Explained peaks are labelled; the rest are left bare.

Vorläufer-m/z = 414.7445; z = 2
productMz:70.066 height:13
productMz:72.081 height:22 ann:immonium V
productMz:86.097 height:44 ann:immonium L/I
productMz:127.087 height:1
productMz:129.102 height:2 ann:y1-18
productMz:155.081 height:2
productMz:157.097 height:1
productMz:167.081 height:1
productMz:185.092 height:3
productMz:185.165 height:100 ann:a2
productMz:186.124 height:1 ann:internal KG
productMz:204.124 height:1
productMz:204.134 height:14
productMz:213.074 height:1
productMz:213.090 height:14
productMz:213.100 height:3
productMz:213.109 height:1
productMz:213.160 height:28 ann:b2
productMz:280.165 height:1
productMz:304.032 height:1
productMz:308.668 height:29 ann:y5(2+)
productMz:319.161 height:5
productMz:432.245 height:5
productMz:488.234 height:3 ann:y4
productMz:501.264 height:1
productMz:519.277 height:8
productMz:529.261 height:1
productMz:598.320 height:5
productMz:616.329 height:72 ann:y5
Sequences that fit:
#1 VIKGM[+15.9949]HK (0.30)
Neutral mass: 827.474 Da

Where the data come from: Sample: Cryptococcus neoformans VNI. Sample details: strain: clinical isolate 2807 (VNI); material: cytoplasmic protein extract of yeast cells; medium: minimal medium. Proteins were cut into peptides with trypsin. Data were collected on Q Exactive HF.